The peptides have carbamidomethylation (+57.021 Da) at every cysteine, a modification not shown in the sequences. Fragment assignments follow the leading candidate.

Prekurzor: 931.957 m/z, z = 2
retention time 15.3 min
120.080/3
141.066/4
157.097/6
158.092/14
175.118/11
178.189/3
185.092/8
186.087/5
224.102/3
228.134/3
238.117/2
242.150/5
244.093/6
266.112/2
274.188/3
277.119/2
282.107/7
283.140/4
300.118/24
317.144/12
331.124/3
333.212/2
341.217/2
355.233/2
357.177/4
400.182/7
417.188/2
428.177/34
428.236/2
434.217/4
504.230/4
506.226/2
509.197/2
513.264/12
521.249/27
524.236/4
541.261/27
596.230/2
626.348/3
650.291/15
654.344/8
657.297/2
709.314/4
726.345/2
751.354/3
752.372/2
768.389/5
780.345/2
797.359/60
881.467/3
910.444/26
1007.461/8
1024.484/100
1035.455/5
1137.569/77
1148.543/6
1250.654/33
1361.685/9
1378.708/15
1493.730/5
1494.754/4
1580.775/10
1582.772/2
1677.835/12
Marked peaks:
y1	175.118
y2	274.188
y3	434.217
y4	521.249
y5	650.291
y6	797.359
y7	910.444
y8	1024.484
y9	1137.569
y10	1250.654
y11	1378.708
y12	1493.730
y13	1580.775
y14	1677.835
b2	186.087
b3	283.140
b7	726.345
y3-NH3	417.188
y8-NH3	1007.461
y11-NH3	1361.685
b3-NH3	266.112
b6-NH3	596.230
b7-NH3	709.314
a2	158.092
internal PS-CO	157.097
internal PS	185.092
internal IN	228.134
internal QL	242.150
internal DQ	244.093
internal FE	277.119
internal PSD-H2O	282.107
internal PSD	300.118
internal SDQ	331.124
internal LIN	341.217
internal QLI	355.233
internal DQL	357.177
internal PSDQ	428.177
internal PSDQL	541.261
internal PSDQLI	654.344
Imm-F	120.080
Peptide call: NAPSDQLINIFESCVR - 0.99
PTMs: only the fixed ones
Calculated mass: 1861.8992 Da
Explained intensity: 86%
Backbone bonds with an ion: 14 of 15
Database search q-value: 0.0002
Stretches of unproven order: N1-A2

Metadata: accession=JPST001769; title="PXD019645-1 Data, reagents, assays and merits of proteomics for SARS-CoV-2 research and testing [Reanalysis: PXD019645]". Protease used: trypsin. The mass spectrometer used for acquisition was Orbitrap Fusion Lumos.